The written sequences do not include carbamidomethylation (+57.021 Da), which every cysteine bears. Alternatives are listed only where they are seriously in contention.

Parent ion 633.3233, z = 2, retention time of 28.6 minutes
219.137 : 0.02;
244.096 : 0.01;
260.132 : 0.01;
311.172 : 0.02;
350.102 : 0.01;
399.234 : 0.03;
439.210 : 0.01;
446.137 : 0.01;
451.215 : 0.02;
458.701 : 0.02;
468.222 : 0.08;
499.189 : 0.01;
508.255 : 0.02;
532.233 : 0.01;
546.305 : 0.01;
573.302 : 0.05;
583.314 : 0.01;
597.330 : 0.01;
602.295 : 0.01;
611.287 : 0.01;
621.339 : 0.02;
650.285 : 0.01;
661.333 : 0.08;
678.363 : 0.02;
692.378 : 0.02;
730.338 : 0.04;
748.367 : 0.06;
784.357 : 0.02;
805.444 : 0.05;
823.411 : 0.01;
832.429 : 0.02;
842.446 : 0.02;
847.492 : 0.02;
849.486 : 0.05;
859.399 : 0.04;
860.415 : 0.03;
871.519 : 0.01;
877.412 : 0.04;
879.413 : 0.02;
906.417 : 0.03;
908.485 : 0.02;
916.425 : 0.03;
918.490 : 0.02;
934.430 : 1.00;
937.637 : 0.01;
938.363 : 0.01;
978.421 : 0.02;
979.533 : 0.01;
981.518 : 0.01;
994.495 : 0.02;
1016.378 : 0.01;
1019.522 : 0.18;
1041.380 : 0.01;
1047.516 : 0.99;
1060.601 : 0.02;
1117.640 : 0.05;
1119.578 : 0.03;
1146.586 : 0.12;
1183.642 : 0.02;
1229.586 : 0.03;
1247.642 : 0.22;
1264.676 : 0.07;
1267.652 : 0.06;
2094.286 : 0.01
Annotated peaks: y2 219.137, b3 399.234, b4 546.305, b5 661.333, b6 748.367, b7 877.412, b7++ 439.210, b8 934.430, b9 1047.516, b10 1146.586, b7-H2O 859.399, b8-H2O 916.425, a9 1019.522
Suggested sequence: RIEFDSEGLVT
Reliability: 99%
Mods: none
Molecular formula: C55H88N14O20
Monoisotopic mass: 1264.6299 Da
Mass error: +1.7 ppm
Matched intensity: 66%
Bonds covered: 8 of 10
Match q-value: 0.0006
Neutral mass: 1264.632 Da

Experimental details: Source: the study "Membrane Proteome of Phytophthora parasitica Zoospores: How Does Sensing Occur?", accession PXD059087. The material is from Phytophthora nicotianae. Sample conditions: material: zoospore flagella membrane fraction; time: zoospore stage; medium: V8 liquid medium, then 2% water agar for 7 days, zoospores released in water; extract: membrane-enriched (Mem-PER), SDS-PAGE gel band in-gel tryptic digest. The protein sample was treated with trypsin for digestion. Spectra were acquired on timsTOF Pro.